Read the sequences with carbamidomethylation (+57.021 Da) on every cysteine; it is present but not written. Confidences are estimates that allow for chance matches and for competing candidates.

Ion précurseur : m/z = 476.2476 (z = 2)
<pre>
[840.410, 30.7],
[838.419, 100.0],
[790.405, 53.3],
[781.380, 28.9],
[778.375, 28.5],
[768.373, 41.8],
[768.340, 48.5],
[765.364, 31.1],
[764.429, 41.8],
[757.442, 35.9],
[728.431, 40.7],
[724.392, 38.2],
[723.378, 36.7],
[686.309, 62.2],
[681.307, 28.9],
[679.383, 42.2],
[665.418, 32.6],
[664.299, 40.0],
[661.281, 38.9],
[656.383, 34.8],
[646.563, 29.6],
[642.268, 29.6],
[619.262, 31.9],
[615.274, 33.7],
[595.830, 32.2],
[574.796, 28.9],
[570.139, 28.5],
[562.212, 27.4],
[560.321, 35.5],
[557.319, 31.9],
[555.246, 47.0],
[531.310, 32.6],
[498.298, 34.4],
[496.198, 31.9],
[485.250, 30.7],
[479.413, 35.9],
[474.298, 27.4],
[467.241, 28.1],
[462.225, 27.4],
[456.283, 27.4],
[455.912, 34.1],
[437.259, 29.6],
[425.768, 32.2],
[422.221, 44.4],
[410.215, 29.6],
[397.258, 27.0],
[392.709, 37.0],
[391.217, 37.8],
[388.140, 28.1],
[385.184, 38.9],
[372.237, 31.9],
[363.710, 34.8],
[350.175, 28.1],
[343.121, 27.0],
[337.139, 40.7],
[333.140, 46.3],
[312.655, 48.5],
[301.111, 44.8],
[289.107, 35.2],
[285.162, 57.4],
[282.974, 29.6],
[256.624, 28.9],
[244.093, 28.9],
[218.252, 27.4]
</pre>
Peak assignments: {"397.258": "y3", "467.241": "p-H2O++", "555.246": "b4", "560.321": "y4", "723.378": "y5", "838.419": "y6"}
Possible peptides:
1. LDYYLHK [0.90]
Mods: none
Chemical formula: C46H66N10O12
Monoisotopic mass: 950.4862 Da
Intensity explained: 12%
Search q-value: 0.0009
Observed mass: 950.481 Da
Residues whose order the peaks leave open: L5-K7

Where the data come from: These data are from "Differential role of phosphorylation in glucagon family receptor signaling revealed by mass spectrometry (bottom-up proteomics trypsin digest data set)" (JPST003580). The sample was sourced from Homo sapiens. The digest was prepared with trypsin.